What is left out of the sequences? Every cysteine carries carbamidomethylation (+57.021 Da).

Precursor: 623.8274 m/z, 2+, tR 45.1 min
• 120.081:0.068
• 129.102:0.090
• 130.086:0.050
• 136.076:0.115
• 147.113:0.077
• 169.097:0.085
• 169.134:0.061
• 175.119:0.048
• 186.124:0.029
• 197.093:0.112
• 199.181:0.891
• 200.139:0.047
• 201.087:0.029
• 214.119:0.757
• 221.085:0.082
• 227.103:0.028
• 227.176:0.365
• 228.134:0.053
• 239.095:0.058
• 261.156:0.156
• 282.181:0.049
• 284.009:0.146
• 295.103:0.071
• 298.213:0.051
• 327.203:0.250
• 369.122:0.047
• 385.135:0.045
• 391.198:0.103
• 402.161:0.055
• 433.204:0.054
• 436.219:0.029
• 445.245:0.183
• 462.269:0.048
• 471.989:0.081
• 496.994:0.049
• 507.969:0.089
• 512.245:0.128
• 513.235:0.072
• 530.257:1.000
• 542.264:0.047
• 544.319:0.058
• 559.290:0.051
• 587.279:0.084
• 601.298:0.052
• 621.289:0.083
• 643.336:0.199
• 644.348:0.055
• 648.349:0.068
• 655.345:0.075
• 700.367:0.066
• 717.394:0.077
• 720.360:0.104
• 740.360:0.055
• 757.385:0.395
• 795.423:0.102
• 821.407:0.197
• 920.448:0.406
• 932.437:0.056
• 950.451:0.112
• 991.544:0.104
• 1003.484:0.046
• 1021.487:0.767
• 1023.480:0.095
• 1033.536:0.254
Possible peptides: {"VNLYNLPGDNK": "almost certain, 99%"}
Modifications: none; Elemental formula: C55H87N15O18; Precursor mass error: +3.9 ppm; Backbone bonds with an ion: 8 of 10; Source protein: Mediator of RNA polymerase II transcription subunit 1 (MED1, Q15648); Protein's organism: Homo sapiens; Order not fixed by the main ion series: V1-N2, G8-D9
Assigned peaks: 530.257 is y5+ | 214.119 is b2+ | 920.448 is y8+ | 757.385 is y7+ | 1033.536 is y9+ | 327.203 is b3+ | 643.336 is y6+ | 261.156 is y2+ | 512.245 is y5-H2O+ | 136.076 is immonium Y | 197.093 is b2-NH3+ | 391.198 is int(NLY) | 129.102 is y1-H2O+ | 587.279 is b5-NH3+ | 717.394 is b6+ | 147.113 is y1+ | 513.235 is y5-NH3+ | 700.367 is b6-NH3+ | 740.360 is y7-NH3+ | 433.204 is y4+ | 228.134 is int(NL) | 130.086 is y1-NH3+ | 200.139 is int(NL-CO) | 186.124 is a2+

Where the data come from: The sample originates from Homo sapiens. Which fragmentation method? HCD.